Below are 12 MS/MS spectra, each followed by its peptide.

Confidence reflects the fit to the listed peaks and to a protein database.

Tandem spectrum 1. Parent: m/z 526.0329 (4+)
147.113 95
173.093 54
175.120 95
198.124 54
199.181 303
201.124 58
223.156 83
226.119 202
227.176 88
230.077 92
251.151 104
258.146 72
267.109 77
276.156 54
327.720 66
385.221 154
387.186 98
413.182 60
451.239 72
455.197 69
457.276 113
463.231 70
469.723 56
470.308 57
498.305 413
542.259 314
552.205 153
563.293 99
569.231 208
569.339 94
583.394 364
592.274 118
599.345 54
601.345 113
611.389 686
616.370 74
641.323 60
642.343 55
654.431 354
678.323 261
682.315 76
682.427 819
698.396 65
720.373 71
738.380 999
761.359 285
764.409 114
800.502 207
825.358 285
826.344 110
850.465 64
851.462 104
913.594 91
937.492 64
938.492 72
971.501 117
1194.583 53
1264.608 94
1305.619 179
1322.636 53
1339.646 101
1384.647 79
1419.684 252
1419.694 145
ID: IRDLLAPQNDNLPVHEEK, probability 99%
Molecular formula: C91H149N27O30
Mass error: +2.9 ppm
Intensity explained: 64%
Stretches of unproven order: I1-D3, N9-N11, H15-E16
Peak labels:
y1 147.113
internal PQ-CO 198.124
internal LL-CO 199.181
internal PQ 226.119
internal LL 227.176
internal ND 230.077
y2-H2O 258.146
internal HE 267.109
y2 276.156
b3 385.221
y3-H2O 387.186
internal PVHE 463.231
a4 470.308
b4 498.305
y4 542.259
internal PQNDN 569.231
a5 583.394
internal PVHEE 592.274
b5 611.389
y5 641.323
a6 654.431
internal PQNDNL 682.315
b6 682.427
y6-H2O 720.373
y6 738.380
y7 851.462
y10 1194.583
y11-NH3 1305.619
y11 1322.636
y12 1419.684

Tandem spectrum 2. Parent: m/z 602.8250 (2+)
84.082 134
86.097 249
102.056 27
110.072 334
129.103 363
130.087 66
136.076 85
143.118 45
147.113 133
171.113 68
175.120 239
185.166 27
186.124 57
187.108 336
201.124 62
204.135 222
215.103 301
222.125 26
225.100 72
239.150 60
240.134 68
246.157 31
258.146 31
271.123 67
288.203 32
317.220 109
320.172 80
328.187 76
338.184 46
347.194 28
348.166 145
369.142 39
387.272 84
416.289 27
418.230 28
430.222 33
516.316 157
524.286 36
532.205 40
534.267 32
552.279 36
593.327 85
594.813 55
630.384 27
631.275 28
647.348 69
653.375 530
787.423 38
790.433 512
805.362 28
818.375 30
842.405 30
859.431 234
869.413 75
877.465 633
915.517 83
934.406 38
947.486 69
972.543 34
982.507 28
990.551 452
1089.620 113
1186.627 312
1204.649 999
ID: DVLSHHEVLR, probability 99%
Molecular formula: C52H85N17O16
Mass error: -0.5 ppm
Intensity explained: 64%
Stretches of unproven order: none
Peak labels:
L/I immonium 86.097
E immonium 102.056
H immonium 110.072
y1 175.120
a2 187.108
internal LS 201.124
b2 215.103
internal SH 225.100
y2 288.203
internal LSH-H2O 320.172
b3 328.187
internal LSH 338.184
y3 387.272
y4 516.316
a5 524.286
b5-H2O 534.267
b5 552.279
y5 653.375
y6 790.433
b7 818.375
y7 877.465
y8-H2O 972.543
y8 990.551
y9 1089.620
prec 1204.649

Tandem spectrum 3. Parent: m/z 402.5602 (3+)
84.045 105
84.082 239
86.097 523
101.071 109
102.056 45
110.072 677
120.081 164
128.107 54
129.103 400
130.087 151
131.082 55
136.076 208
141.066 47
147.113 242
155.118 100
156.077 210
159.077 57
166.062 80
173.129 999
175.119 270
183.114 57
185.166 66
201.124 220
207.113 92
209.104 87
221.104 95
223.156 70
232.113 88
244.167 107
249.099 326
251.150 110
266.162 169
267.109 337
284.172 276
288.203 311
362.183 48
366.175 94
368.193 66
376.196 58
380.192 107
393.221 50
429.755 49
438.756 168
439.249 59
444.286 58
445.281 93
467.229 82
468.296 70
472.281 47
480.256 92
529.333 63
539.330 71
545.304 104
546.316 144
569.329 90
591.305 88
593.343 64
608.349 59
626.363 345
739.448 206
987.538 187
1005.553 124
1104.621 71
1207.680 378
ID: TVEHISAALHK, probability 99%
Molecular formula: C53H88N16O16
Mass error: +1.9 ppm
Intensity explained: 66%
Stretches of unproven order: A8-L9
Peak labels:
E-H2O immonium 84.045
K-NH3 immonium 84.082
L/I immonium 86.097
E immonium 102.056
H immonium 110.072
y1-H2O 129.103
y1-NH3 130.087
internal SA-CO 131.082
internal SA-H2O 141.066
y1 147.113
internal SA 159.077
a2 173.129
b2-H2O 183.114
b2 201.124
internal HI-CO 223.156
internal EH-H2O 249.099
internal HI 251.150
y2-H2O 266.162
internal EH 267.109
y2 284.172
internal EHI-H2O 362.183
internal VEH 366.175
internal EHI 380.192
y8-H2O²⁺ 429.755
y8²⁺ 438.756
b4 467.229
y4 468.296
y5 539.330
y6-H2O 608.349
y6 626.363
y7 739.448
y9-H2O 987.538
y9 1005.553
y10 1104.621

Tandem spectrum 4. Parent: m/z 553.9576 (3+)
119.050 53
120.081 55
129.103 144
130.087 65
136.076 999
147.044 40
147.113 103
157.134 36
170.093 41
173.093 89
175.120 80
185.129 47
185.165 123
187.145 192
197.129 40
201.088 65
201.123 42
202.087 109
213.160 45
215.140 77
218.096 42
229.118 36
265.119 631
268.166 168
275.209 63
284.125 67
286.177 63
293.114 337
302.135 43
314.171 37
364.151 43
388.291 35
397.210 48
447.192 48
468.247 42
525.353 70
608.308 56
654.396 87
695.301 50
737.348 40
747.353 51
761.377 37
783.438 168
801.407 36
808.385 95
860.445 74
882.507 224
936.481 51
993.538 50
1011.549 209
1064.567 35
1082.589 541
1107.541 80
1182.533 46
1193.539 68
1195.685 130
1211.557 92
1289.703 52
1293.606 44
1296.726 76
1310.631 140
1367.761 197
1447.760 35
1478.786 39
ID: YEATIAEVEEHLKK, probability 99%
Molecular formula: C74H118N18O25
Mass error: -0.3 ppm
Intensity explained: 73%
Stretches of unproven order: Y1-E2, T4-I5
Peak labels:
y1-H2O 129.103
y1-NH3 130.087
Y immonium 136.076
y1 147.113
internal IA-CO 157.134
internal AT 173.093
internal IA 185.129
internal TI-CO 187.145
internal TI-H2O 197.129
internal EA 201.088
internal EV-CO 201.123
internal TI 215.140
internal EV 229.118
a2 265.119
internal ATI-H2O 268.166
y2 275.209
internal EAT-H2O 284.125
internal ATI 286.177
b2 293.114
internal EAT 302.135
internal IAE 314.171
b3 364.151
y3 388.291
b4-H2O 447.192
y4 525.353
y5 654.396
y6 783.438
y7 882.507
y8-H2O 993.538
y8 1011.549
y9 1082.589
y11 1296.726
y12 1367.761
y13-H2O 1478.786

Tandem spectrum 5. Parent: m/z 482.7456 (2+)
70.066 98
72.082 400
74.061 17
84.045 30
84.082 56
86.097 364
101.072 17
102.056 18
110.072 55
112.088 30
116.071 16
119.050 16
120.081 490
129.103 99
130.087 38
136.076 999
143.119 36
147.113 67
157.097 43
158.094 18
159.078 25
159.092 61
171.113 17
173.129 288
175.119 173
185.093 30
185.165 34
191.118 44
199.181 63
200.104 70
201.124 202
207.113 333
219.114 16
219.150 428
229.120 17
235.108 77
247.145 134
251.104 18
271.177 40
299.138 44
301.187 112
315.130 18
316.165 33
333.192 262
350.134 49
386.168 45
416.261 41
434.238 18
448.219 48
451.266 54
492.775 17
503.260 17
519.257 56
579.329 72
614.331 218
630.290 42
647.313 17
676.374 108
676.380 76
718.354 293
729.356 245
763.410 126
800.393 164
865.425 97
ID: VFAQADWK, probability 99%
Molecular formula: C46H65N11O12
Mass error: -4.9 ppm
Intensity explained: 38%
Stretches of unproven order: none
Peak labels:
V immonium 72.082
Q-NH3 immonium 84.045
K-NH3 immonium 84.082
Q immonium 101.072
F immonium 120.081
y1-H2O 129.103
y1-NH3 130.087
y1 147.113
W immonium 159.092
a2 219.150
b2 247.145
internal QAD 315.130
y2-NH3 316.165
y2 333.192
internal AQAD 386.168
y3 448.219
y4 519.257
y5-NH3 630.290
y5 647.313
y6 718.354
y7 865.425

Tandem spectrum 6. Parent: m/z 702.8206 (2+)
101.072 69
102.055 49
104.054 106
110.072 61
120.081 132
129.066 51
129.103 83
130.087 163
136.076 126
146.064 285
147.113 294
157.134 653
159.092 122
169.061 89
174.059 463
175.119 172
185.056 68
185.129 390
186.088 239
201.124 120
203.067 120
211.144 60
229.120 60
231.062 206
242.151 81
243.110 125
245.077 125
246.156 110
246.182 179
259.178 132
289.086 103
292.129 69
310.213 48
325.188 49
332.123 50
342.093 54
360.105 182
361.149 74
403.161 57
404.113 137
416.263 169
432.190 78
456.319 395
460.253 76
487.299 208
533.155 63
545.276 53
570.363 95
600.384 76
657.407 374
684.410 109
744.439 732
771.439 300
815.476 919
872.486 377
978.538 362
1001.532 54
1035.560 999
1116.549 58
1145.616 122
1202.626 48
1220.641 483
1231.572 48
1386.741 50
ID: [Acetyl]-MDDETSNNPIVK, probability 99%
Molecular formula: C57H93N15O24S
Mass error: +2.0 ppm
Intensity explained: 31%
Stretches of unproven order: P9-I10
Peak labels:
E immonium 102.055
M immonium 104.054
y1-H2O 129.103
y1-NH3 130.087
a1 146.064
y1 147.113
b1 174.059
y2 246.182
b2 289.086
internal PIV 310.213
internal NPI 325.188
internal DDE-H2O 342.093
internal DDE 360.105
b3 404.113
y4 456.319
b4 533.155
y5 570.363
y6 684.410
y7 771.439
y8 872.486
y9 1001.532
y10 1116.549
y11 1231.572

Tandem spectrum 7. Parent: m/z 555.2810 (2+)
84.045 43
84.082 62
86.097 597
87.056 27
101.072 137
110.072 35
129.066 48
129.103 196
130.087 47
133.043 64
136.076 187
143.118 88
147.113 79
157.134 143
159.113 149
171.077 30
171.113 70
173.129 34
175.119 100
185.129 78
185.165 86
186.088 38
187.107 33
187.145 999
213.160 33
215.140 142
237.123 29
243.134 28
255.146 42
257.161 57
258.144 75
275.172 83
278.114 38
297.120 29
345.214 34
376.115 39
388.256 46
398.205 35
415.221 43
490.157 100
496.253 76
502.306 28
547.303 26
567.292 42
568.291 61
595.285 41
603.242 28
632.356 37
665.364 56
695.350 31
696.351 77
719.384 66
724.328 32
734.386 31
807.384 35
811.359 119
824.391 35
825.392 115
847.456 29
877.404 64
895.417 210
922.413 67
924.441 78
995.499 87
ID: TLAELDEYR, probability 95%
Molecular formula: C48H76N12O18
Mass error: +6.7 ppm
Intensity explained: 47%
Stretches of unproven order: T1-L2, L5-Y8
Peak labels:
E-H2O immonium 84.045
L/I immonium 86.097
Y immonium 136.076
internal LA-CO 157.134
y1 175.119
internal LA 185.129
a2 187.145
b2 215.140
internal EL 243.134
b4 415.221
y5 695.350
y6 824.391
y7-H2O 877.404
y7 895.417

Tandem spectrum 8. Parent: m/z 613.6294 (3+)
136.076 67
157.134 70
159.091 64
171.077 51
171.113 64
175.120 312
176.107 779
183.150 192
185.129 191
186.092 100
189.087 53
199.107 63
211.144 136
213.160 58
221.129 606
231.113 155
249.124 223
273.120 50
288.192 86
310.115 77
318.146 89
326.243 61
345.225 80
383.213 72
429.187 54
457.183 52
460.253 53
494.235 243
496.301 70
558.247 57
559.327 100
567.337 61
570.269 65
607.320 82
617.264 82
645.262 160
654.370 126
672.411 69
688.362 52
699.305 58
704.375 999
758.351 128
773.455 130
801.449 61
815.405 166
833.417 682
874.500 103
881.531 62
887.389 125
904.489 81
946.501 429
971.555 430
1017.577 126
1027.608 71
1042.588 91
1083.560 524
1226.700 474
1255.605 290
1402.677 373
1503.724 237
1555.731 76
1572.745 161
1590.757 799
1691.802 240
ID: FTSTFGDHIEPLGFDR, probability 99%
Molecular formula: C84H119N21O26
Mass error: +1.6 ppm
Intensity explained: 61%
Stretches of unproven order: T4-F5, G6-D7, F14-D15
Peak labels:
internal TS-H2O 171.077
internal LG 171.113
y1 175.120
internal PL-CO 183.150
internal TS 189.087
internal PL 211.144
a2 221.129
b2-H2O 231.113
b2 249.124
y2-NH3 273.120
internal GDH 310.115
b3-H2O 318.146
internal FGDH 457.183
y4 494.235
y5 607.320
y6 704.375
y7-H2O 815.405
y7 833.417
y8 946.501
y9 1083.560
y11 1255.605
b13 1402.677
y13 1503.724
y14-H2O 1572.745
y14 1590.757
y15 1691.802

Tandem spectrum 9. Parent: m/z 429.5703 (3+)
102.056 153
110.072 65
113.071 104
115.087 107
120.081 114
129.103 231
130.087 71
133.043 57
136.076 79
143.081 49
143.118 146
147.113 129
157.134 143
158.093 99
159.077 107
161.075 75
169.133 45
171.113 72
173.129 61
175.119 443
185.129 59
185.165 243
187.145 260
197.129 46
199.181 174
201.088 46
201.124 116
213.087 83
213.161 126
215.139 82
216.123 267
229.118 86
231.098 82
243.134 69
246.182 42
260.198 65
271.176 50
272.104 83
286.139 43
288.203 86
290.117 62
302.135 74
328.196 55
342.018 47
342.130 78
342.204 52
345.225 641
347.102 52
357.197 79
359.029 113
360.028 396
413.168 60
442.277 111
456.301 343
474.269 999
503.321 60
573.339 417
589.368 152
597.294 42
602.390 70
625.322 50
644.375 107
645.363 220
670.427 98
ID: VLETEAAVEGLR, probability 99%
Molecular formula: C55H95N15O20
Mass error: +1.0 ppm
Intensity explained: 41%
Stretches of unproven order: V1-L2, T4-A6
Peak labels:
E immonium 102.056
y1-NH3 158.093
y1 175.119
a2 185.165
b2 213.161
y2-NH3 271.176
internal VEG 286.139
y2 288.203
internal TEA 302.135
y3-NH3 328.196
b3 342.204
y3 345.225
y4 474.269
y5 573.339
b6-H2O 625.322
y6 644.375

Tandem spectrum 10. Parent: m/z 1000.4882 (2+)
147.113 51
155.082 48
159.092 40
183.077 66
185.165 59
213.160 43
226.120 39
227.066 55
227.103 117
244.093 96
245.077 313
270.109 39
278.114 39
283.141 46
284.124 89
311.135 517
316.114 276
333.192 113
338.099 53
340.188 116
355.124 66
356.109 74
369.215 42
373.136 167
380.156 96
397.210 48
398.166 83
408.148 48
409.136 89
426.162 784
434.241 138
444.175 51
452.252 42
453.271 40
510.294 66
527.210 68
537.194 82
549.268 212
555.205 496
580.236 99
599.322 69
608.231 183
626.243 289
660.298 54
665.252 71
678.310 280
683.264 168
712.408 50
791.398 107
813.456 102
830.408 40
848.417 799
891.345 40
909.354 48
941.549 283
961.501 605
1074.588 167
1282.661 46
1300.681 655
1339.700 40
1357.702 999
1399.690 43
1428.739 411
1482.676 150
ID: QAQDEAGPEILGLEDTWK, probability 99%
Molecular formula: C87H134N22O32
Mass error: +4.2 ppm
Intensity explained: 81%
Stretches of unproven order: Q1-E5, P8-E9
Peak labels:
y1 147.113
internal GP 155.082
W immonium 159.092
b2-NH3 183.077
internal AGP 226.120
internal DE-H2O 227.066
internal PE 227.103
internal QD 244.093
internal DE 245.077
internal GPE 284.124
b3-NH3 311.135
internal DEA 316.114
y2 333.192
internal PEI 340.188
internal QDE-H2O 355.124
internal QDE 373.136
internal GPEI 397.210
b4-NH3 426.162
y3 434.241
internal AQDE 444.175
internal PEIL 453.271
internal PEILG 510.294
y4 549.268
b5-NH3 555.205
b6-NH3 626.243
y5-H2O 660.298
y5 678.310
b7-NH3 683.264
y6 791.398
y7-H2O 830.408
y7 848.417
b9-NH3 909.354
y8 961.501
y9 1074.588
y11-H2O 1282.661
y11 1300.681
y12-H2O 1339.700
y12 1357.702
y13 1428.739

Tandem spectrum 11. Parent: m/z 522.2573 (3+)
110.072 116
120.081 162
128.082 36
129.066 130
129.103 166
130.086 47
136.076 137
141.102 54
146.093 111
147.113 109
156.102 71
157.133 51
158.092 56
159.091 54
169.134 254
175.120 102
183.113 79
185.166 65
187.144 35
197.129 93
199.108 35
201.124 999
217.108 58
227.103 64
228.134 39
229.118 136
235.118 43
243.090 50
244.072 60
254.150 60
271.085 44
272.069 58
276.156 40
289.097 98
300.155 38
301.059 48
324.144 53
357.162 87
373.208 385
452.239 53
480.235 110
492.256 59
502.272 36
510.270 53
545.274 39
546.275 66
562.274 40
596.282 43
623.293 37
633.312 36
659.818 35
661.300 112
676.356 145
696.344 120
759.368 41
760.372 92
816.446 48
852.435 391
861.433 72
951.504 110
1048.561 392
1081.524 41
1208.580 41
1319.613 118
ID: DIQC[Carbamidomethyl]PVGVWHPEK, probability 99%
Molecular formula: C70H105N19O20S
Mass error: -0.2 ppm
Intensity explained: 67%
Stretches of unproven order: D1-I2, G7-V8
Peak labels:
H immonium 110.072
y1-H2O 129.103
y1-NH3 130.086
y1 147.113
W immonium 159.091
internal PV-CO 169.134
internal PV 197.129
internal PE-CO 199.108
a2 201.124
internal PE 227.103
b2 229.118
internal HP 235.118
internal PVG 254.150
y2 276.156
internal QC[Carbamidomethyl] 289.097
internal WH 324.144
internal C[Carbamidomethyl]PV 357.162
y3 373.208
internal GVWH 480.235
y4-H2O 492.256
y4 510.270
y10-NH3²⁺ 596.282
y11-H2O²⁺ 659.818
internal PVGVWH 676.356
y5 696.344
y7 852.435
y8 951.504
y9 1048.561
y10 1208.580
y11-NH3 1319.613

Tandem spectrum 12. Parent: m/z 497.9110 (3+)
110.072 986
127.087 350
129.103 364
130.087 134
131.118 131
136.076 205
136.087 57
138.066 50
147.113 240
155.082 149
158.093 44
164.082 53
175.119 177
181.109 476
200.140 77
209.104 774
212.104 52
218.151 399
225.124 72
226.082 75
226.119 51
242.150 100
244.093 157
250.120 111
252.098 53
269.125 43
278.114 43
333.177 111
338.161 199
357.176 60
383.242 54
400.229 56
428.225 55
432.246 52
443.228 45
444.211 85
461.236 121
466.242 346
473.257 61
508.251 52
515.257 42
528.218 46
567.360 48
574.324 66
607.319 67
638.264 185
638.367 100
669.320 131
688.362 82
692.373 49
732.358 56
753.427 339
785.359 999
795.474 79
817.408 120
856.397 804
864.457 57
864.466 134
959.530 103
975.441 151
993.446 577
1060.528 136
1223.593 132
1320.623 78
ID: GPNYDKENIQDAK, probability 99%
Molecular formula: C63H98N18O24
Mass error: +7.4 ppm
Intensity explained: 30%
Stretches of unproven order: G1-P2
Peak labels:
a2 127.087
y1-H2O 129.103
y1-NH3 130.087
Y immonium 136.076
y1 147.113
b2 155.082
y2-H2O 200.140
y2 218.151
b3-NH3 252.098
b3 269.125
y3 333.177
b6²⁺ 338.161
internal ENI 357.176
y4-H2O 443.228
y4-NH3 444.211
y4 461.236
y8²⁺ 473.257
y5 574.324
y11²⁺ 669.320
y6 688.362
y7 817.408
y9 1060.528
y10 1223.593

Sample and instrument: Sample from Sordaria macrospora. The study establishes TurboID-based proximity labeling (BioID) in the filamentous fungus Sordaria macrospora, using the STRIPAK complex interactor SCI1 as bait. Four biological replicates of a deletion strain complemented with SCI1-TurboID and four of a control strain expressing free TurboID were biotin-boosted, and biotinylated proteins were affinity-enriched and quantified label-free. Mycelium ground in liquid nitrogen, lysed, SDS-denatured; biotinylated proteins enriched on Strep-Tactin Sepharose, short SDS-PAGE, in-gel trypsin digest, C18 StageTips; nanoLC C18 50 cm, Q Exactive HF, HCD, label-free quantification (MaxQuant). Digestion was done with trypsin. Spectra were acquired on Q Exactive HF. Charge deconvolution was applied to those fragments whose charge was readable.